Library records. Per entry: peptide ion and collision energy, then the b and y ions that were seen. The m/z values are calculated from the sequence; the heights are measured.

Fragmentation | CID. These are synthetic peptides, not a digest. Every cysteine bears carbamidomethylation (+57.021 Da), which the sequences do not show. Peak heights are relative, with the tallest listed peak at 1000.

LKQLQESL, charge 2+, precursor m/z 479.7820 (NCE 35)
219.134 | 506 [y2]
242.186 | 481 [b2]
348.177 | 617 [y3]
370.245 | 247 [b3]
414.235 | 716 [b7++]
423.240 | 173 [y7++]
483.329 | 86 [b4]
589.319 | 136 [y5]
611.388 | 1000 [b5]
717.378 | 729 [y6]
740.430 | 531 [b6]
827.462 | 654 [b7]
845.473 | 123 [y7]

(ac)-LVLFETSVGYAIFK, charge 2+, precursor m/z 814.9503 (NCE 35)
255.170 | 50 [b2]
294.181 | 150 [y2]
368.254 | 170 [b3]
399.231 | 40 [y7++]
407.265 | 160 [y3]
442.747 | 90 [y8++]
478.302 | 160 [y4]
493.271 | 10 [y9++]
515.323 | 90 [b4]
557.793 | 40 [y10++]
631.327 | 50 [y11++]
641.366 | 300 [y5]
644.365 | 120 [b5]
687.869 | 130 [y12++]
698.387 | 400 [y6]
737.403 | 50 [y13++]
745.413 | 90 [b6]
797.456 | 1000 [y7]
832.445 | 20 [b7]
884.488 | 130 [y8]
931.513 | 40 [b8]
985.535 | 80 [y9]
988.535 | 220 [b9]
1114.578 | 60 [y10]
1151.598 | 90 [b10]
1222.635 | 200 [b11]
1261.646 | 30 [y11]
1335.719 | 240 [b12]
1374.730 | 10 [y12]
1482.788 | 60 [b13]

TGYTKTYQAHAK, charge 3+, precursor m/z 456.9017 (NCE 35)
159.076 | 110 [b2]
218.150 | 10 [y2]
322.140 | 50 [b3]
355.209 | 30 [y3]
359.188 | 20 [y6++]
408.200 | 30 [b7++]
409.711 | 30 [y7++]
423.187 | 70 [b4]
426.246 | 90 [y4]
472.230 | 20 [b8++]
473.759 | 100 [y8++]
507.748 | 30 [b9++]
524.283 | 460 [y9++]
551.282 | 20 [b5]
554.305 | 80 [y5]
576.278 | 20 [b10++]
605.814 | 1000 [y10++]
611.796 | 30 [b11++]
634.325 | 910 [y11++]
652.330 | 20 [b6]
717.368 | 20 [y6]
818.416 | 40 [y7]

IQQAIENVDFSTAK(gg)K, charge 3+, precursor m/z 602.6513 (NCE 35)
242.150 | 120 [b2]
324.687 | 10 [y5++]
370.208 | 40 [b3]
389.251 | 30 [y2]
398.222 | 50 [y6++]
441.246 | 50 [b4]
455.735 | 40 [y7++]
460.288 | 60 [y3]
505.269 | 30 [y8++]
554.330 | 110 [b5]
561.336 | 90 [y4]
562.291 | 80 [y9++]
626.812 | 80 [y10++]
648.367 | 160 [y5]
683.372 | 150 [b6]
718.873 | 140 [y12++]
782.902 | 1000 [y13++]
795.436 | 110 [y6]
797.415 | 90 [b7]
830.420 | 20 [b14++]
846.931 | 60 [y14++]
896.484 | 30 [b8]
910.463 | 160 [y7]
1011.511 | 70 [b9]

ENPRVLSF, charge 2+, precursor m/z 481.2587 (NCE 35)
166.086 | 471 [y1]
244.093 | 141 [b2]
249.127 | 12 [b4++]
253.118 | 1000 [y2]
359.716 | 165 [y6++]
366.202 | 82 [y3]
398.719 | 177 [b7++]
416.737 | 12 [y7++]
465.271 | 59 [y4]
497.247 | 12 [b4]
596.315 | 35 [b5]
621.372 | 24 [y5]
709.399 | 306 [b6]
718.425 | 518 [y6]
796.431 | 188 [b7]

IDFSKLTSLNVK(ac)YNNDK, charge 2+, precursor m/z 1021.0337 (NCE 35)
376.183 | 80 [y3]
463.219 | 50 [b4]
490.226 | 190 [y4]
575.299 | 10 [y9++]
591.314 | 130 [b5]
618.815 | 30 [y10++]
653.289 | 440 [y5]
669.338 | 20 [y11++]
694.893 | 10 [b12++]
704.398 | 360 [b6]
725.880 | 20 [y12++]
776.424 | 40 [b13++]
789.928 | 150 [y13++]
805.445 | 310 [b7]
823.394 | 660 [y6]
833.446 | 170 [y14++]
890.467 | 70 [b15++]
892.477 | 140 [b8]
906.978 | 920 [y15++]
922.463 | 230 [y7]
947.981 | 70 [b16++]
964.492 | 120 [y16++]
1005.562 | 340 [b9]
1036.506 | 590 [y8]
1119.604 | 100 [b10]
1149.590 | 270 [y9]
1218.673 | 300 [b11]
1236.622 | 720 [y10]
1337.670 | 1000 [y11]
1388.778 | 280 [b12]
1450.754 | 690 [y12]
1551.842 | 180 [b13]
1578.849 | 30 [y13]
1665.885 | 50 [y14]
1779.928 | 30 [b15]
1894.954 | 60 [b16]

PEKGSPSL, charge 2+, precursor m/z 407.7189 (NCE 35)
132.102 | 170 [y1]
219.134 | 200 [y2]
227.103 | 310 [b2]
250.129 | 10 [b5++]
298.656 | 190 [b6++]
316.187 | 610 [y3]
342.172 | 1000 [b7++]
355.198 | 150 [b3]
412.219 | 20 [b4]
460.240 | 30 [y5]
499.251 | 400 [b5]
588.335 | 560 [y6]
596.304 | 190 [b6]
683.336 | 420 [b7]
717.378 | 400 [y7]

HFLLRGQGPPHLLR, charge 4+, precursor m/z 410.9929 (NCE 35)
175.119 | 50 [y1]
199.613 | 10 [b3++]
201.147 | 20 [y3++]
212.471 | 10 [y5+++]
269.677 | 10 [y4++]
285.135 | 120 [b2]
288.203 | 130 [y2]
318.203 | 30 [y5++]
334.206 | 20 [b5++]
336.191 | 10 [b9+++]
366.729 | 70 [y6++]
377.556 | 10 [y10+++]
395.240 | 50 [y7++]
398.219 | 40 [b3]
401.287 | 470 [y3]
414.228 | 30 [b11+++]
415.251 | 10 [y11+++]
426.746 | 90 [b7++]
451.923 | 40 [b12+++]
452.946 | 510 [y12+++]
455.256 | 570 [b8++]
487.780 | 20 [y9++]
489.617 | 20 [b13+++]
501.968 | 1000 [y13+++]
503.783 | 270 [b9++]
511.303 | 50 [b4]
538.346 | 210 [y4]
552.309 | 130 [b10++]
565.831 | 10 [y10++]
620.839 | 100 [b11++]
622.373 | 90 [y11++]
635.399 | 120 [y5]
678.915 | 20 [y12++]

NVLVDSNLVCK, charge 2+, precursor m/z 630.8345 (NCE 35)
214.119 | 190 [b2]
307.143 | 200 [y2]
327.203 | 430 [b3]
406.212 | 120 [y3]
426.271 | 230 [b4]
519.296 | 50 [y4]
524.279 | 170 [y9++]
541.298 | 50 [b5]
573.813 | 40 [y10++]
720.371 | 130 [y6]
742.373 | 30 [b7]
835.398 | 650 [y7]
855.457 | 110 [b8]
934.466 | 760 [y8]
954.525 | 240 [b9]
1047.550 | 1000 [y9]
1114.556 | 120 [b10]